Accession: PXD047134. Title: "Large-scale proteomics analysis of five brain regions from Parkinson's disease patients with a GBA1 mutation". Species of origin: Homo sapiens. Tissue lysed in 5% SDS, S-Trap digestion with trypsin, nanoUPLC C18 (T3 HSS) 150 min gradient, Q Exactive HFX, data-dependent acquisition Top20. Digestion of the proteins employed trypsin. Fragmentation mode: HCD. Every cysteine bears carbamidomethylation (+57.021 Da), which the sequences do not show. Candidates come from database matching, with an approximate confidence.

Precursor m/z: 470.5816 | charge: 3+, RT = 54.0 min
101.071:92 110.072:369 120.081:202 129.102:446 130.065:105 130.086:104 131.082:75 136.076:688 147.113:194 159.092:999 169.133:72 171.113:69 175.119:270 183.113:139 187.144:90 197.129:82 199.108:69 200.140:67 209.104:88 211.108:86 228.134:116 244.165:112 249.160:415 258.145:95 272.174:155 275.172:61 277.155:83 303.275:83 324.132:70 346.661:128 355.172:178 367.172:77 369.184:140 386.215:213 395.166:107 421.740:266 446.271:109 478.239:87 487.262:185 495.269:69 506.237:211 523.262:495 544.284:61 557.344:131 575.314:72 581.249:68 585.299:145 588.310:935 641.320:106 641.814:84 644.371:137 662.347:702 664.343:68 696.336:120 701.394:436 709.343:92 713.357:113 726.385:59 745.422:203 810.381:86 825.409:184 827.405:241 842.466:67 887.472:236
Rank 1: KADAHWITTPNR
How sure: confident, 99%
Other contenders: none
Chemical formula: C62H96N20O18
Error: +1.3 ppm
Bonds covered: 8 of 11
Source protein: Gamma-aminobutyric acid receptor subunit gamma-2 (GABRG2, P18507)
Residues: 157-168
Protein's organism: Homo sapiens
Neutral mass: 1408.723 Da
Matched peaks: 110.072 -> imm. H, 159.092 -> imm. W, 171.113 -> internal-TP-CO, 175.119 -> y1, 183.113 -> b2-NH3, 199.108 -> internal-TP, 200.140 -> b2, 209.104 -> internal-AH, 324.132 -> internal-DAH, 346.661 -> b6-NH3^2, 355.172 -> b6^2, 386.215 -> y3, 395.166 -> internal-ADAH, 487.262 -> y4, 495.269 -> a5, 506.237 -> b5-NH3, 523.262 -> b5, 588.310 -> y5, 641.320 -> y11^2, 701.394 -> y6, 709.343 -> b6, 887.472 -> y7
Looks chimeric with: LYSESLAR (2+), giving 277.155 -> b2, 446.271 -> y4, 575.314 -> y5, 662.347 -> y6, 825.409 -> y7